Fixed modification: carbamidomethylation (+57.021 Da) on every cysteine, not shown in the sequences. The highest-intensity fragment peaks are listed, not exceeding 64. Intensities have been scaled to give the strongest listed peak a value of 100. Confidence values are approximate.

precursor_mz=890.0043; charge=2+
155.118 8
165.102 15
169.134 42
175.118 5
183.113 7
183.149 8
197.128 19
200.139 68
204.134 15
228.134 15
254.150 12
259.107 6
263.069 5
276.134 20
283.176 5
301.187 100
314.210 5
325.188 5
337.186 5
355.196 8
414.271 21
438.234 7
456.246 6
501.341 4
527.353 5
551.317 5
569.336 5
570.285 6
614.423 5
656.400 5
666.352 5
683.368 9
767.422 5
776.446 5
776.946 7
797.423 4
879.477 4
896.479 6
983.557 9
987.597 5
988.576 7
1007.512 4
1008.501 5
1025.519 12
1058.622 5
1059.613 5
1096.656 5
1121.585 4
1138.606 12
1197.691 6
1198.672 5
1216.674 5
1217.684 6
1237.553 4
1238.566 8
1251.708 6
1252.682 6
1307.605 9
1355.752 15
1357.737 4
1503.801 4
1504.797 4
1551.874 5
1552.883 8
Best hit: NIPVGTTINNVEILPGK (confidence 99%)
Mods: none
Molecular formula: C79H135N21O25
Monoisotopic mass: 1777.9938 Da
Mass error: +0.1 ppm
Matched intensity: 62%
Bonds covered: 11 of 16
Peaks accounted for: {"169.134": "internal PV-CO", "197.128": "internal PV", "200.139": "a2", "204.134": "y2", "228.134": "b2", "254.150": "internal PVG", "283.176": "y3-H2O", "301.187": "y3", "325.188": "b3", "355.196": "internal PVGT", "414.271": "y4", "456.246": "internal NVEI", "527.353": "y5", "656.400": "y6", "666.352": "b7-NH3", "683.368": "b7", "767.422": "y15-H2O++", "776.446": "y15++", "776.946": "y15++ iso1", "983.557": "y9", "1007.512": "b10-NH3", "1096.656": "y10", "1197.691": "y11", "1355.752": "y13", "1551.874": "y15", "1552.883": "y15 iso1"}

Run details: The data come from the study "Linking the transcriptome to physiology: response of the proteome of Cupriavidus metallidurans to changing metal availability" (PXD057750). Species: Cupriavidus metallidurans CH34. Conditions of this sample: medium: Tris-buffered mineral salt medium with sodium gluconate. Cleaved with trypsin. Acquired on Orbitrap Exploris 480 with HCD.